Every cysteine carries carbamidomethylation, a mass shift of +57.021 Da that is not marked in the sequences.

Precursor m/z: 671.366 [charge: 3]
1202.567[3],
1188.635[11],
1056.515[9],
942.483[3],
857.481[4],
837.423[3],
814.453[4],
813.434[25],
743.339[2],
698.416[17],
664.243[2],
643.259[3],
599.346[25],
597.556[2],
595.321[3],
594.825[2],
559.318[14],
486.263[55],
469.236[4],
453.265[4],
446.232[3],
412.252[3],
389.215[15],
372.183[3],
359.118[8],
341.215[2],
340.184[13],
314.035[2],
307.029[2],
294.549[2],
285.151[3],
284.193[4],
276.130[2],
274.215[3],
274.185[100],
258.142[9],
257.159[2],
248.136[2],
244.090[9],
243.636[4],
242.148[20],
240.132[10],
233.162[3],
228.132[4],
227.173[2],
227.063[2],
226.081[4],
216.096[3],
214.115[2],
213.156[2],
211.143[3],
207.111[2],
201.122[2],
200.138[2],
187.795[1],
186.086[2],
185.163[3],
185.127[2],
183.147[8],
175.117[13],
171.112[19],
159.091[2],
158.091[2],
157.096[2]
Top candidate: AVIQFIQGVNEDVIPDVR
Confidence in the match: confident
Lower-ranked matches: none found
Modified residues: none
Share of listed intensity explained: 79%
Cleavages seen: 14 of 17
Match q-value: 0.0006
Residues whose order the peaks leave open: A1-V2, I6-G8
Fragment matches:
274.185 y2
486.263 y4
813.434 y7
599.346 y5
242.148 internal IQ
171.112 b2
698.416 y6
389.215 y3
559.318 b5
175.117 y1
1056.515 y9
244.090 internal NE
359.118 internal NED
183.147 internal IP-CO
284.193 b3
857.481 b8
243.636 y4++
226.081 internal NE-H2O
469.236 y4-NH3
185.163 internal VI-CO
211.143 internal IP
285.151 internal QGV
412.252 b4
942.483 y8
372.183 y3-NH3
216.096 internal NE-CO
257.159 y2-NH3
186.086 internal QG
341.215 internal VIQ
158.091 y1-NH3
276.130 internal QF
157.096 internal GV
248.136 internal QF-CO
214.115 internal VN
213.156 internal VI

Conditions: Digestion enzyme: trypsin. Spectra were recorded on Q Exactive using HCD fragmentation.